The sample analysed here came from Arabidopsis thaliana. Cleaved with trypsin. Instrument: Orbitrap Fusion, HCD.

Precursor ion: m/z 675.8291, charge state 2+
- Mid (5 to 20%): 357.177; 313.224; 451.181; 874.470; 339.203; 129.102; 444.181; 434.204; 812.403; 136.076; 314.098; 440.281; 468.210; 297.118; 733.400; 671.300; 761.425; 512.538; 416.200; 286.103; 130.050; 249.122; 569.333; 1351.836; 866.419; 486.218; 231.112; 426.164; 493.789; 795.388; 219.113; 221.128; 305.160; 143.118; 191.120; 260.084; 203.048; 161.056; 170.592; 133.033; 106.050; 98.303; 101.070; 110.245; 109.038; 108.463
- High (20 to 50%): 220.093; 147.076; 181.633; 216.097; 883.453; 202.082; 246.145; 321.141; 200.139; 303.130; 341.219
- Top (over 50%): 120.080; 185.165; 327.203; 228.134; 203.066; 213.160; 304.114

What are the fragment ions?
106.050 = y1 | 120.080 = Imm-F | 185.165 = a2 | 191.120 = internal AF-CO | 200.139 = internal LN-CO | 202.082 = y2-H2O | 203.066 = y2-NH3 | 213.160 = b2 | 216.097 = internal TN | 219.113 = internal AF | 220.093 = y2 | 221.128 = internal FT-CO | 228.134 = internal LN | 231.112 = internal FT-H2O | 249.122 = internal FT | 303.130 = y3-H2O | 304.114 = y3-NH3 | 321.141 = y3 | 327.203 = b3 | 341.219 = internal LNL | 357.177 = internal NLE | 434.204 = internal AFTN | 451.181 = y4-NH3 | 468.210 = y4 | 486.218 = internal NLEE | 569.333 = b5 | 795.388 = b8-NH3 | 866.419 = b9-NH3 | 883.453 = b9

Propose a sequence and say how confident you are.
VLNLEEGGAFTNS
Match probability: 0.99

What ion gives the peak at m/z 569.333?
mz=569.333; ion=b5; description=the first 5 residues (VLNLE), charge 1+

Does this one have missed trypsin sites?
It has none.